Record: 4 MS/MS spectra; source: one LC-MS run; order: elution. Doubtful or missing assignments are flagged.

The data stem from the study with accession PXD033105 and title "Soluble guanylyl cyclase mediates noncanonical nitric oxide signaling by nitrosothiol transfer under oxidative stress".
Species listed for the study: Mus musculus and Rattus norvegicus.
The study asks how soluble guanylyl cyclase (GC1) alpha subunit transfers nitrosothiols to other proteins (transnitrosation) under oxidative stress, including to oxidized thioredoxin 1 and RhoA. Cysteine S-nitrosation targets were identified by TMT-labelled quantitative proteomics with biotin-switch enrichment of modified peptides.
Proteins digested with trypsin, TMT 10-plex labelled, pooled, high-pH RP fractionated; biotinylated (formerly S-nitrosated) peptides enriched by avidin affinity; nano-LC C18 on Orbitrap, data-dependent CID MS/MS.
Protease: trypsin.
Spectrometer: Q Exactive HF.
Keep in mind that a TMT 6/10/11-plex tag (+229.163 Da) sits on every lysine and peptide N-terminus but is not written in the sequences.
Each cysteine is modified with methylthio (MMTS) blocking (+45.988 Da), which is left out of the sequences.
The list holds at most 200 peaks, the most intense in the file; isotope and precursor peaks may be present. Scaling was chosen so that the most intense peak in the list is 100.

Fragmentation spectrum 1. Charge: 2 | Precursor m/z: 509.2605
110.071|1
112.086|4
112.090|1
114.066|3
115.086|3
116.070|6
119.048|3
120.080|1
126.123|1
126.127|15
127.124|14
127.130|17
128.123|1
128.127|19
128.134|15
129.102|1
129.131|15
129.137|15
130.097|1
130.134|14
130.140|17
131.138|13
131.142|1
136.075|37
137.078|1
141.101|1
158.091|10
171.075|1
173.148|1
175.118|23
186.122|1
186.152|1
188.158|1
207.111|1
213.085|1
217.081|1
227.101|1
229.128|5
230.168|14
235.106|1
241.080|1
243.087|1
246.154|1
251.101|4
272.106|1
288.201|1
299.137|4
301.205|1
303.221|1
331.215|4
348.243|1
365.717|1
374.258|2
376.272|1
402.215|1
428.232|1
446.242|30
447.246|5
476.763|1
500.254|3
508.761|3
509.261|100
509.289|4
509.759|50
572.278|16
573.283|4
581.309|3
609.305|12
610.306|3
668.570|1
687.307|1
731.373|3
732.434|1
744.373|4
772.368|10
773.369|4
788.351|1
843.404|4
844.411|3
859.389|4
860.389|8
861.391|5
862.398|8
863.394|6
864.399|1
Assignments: 175.118 is y1, 229.128 is y4^2+, 572.278 is y5, 687.307 is y6, 331.215 is b1, 446.242 is b2, 843.404 is b6, 158.091 is y1-17, 428.232 is b2-18, 303.221 is a1, 500.254 is precursor-18^2+, 509.261 is precursor^2+, 112.086 is R-17 immonium, 230.168 is tag ion, 126.123 is reporter, 126.127 is reporter, 127.124 is reporter, 127.130 is reporter, 128.123 is reporter, 128.127 is reporter, 128.134 is reporter, 129.131 is reporter, 129.137 is reporter, 130.134 is reporter, 130.140 is reporter, 131.138 is reporter, 131.142 is reporter, 447.246 is b2 iso1, 509.759 is precursor^2+ iso1, 573.283 is y5 iso1, 844.411 is b6 iso1
Call: TDDPQGR
How sure: 0.30
Runners-up: n/a

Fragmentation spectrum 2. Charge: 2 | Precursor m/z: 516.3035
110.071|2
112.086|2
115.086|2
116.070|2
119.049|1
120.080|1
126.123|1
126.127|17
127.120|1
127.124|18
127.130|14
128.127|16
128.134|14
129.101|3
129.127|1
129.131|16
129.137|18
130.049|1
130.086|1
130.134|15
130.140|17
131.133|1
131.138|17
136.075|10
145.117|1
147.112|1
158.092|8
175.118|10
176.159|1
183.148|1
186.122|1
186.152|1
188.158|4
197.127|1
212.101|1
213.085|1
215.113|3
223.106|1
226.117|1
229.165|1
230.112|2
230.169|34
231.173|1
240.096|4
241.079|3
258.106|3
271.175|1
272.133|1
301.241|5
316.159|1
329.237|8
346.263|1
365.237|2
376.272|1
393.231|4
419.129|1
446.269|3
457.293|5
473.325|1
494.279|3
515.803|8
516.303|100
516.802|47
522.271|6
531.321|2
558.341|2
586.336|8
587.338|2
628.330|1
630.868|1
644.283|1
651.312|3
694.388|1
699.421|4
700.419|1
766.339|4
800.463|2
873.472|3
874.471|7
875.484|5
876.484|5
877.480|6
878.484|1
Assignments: 175.118 is y1, 446.269 is y4, 329.237 is b1, 457.293 is b2, 586.336 is b3, 699.421 is b4, 800.463 is b5, 158.092 is y1-17, 215.113 is y2-17, 316.159 is y3-17, 301.241 is a1, 558.341 is a3, 516.303 is precursor^2+, 112.086 is R-17 immonium, 230.169 is tag ion, 126.123 is reporter, 126.127 is reporter, 127.120 is reporter, 127.124 is reporter, 127.130 is reporter, 128.127 is reporter, 128.134 is reporter, 129.127 is reporter, 129.131 is reporter, 129.137 is reporter, 130.134 is reporter, 130.140 is reporter, 131.133 is reporter, 131.138 is reporter, 231.173 is tag ion iso1, 516.802 is precursor^2+ iso1, 587.338 is b3 iso1, 700.419 is b4 iso1
Call: VQELTGR
How sure: 0.75
Runners-up: n/a

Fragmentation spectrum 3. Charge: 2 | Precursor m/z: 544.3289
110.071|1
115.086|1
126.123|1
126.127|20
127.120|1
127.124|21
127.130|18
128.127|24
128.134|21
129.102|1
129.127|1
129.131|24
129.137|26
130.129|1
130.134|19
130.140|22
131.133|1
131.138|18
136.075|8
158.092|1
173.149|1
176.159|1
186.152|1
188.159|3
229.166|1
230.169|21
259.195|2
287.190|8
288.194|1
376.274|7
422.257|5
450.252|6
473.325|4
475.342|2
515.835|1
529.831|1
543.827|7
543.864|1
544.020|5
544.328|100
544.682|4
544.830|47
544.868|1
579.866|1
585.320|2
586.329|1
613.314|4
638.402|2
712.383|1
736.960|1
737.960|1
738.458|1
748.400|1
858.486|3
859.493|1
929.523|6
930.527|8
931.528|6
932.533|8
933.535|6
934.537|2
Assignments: no assignments
Call: unidentified

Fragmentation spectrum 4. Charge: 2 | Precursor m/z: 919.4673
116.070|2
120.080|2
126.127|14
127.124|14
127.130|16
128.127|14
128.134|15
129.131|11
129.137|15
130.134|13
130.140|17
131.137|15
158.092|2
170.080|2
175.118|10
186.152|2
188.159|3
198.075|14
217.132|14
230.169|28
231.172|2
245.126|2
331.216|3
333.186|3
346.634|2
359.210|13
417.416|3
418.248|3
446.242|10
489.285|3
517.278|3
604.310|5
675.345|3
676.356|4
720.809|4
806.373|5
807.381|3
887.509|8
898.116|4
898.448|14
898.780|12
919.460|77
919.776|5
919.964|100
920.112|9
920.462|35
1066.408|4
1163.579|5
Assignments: 175.118 is y1, 1163.579 is y10, 359.210 is b1, 446.242 is b2, 517.278 is b3, 604.310 is b4, 675.345 is b5, 158.092 is y1-17, 331.216 is a1, 418.248 is a2, 489.285 is a3, 919.460 is precursor^2+, 230.169 is tag ion, 126.127 is reporter, 127.124 is reporter, 127.130 is reporter, 128.127 is reporter, 128.134 is reporter, 129.131 is reporter, 129.137 is reporter, 130.134 is reporter, 130.140 is reporter, 131.137 is reporter, 231.172 is tag ion iso1, 919.964 is precursor^2+ iso1, 920.462 is precursor^2+ iso2
Call: ESASASRSRSASQER
How sure: 0.85
Runners-up: n/a
Modified residues: only the fixed ones
Error: -2.2 ppm
Explained intensity: 78%
From protein: Voltage-dependent R-type calcium channel subunit alpha-1E (Cacna1e, Q07652)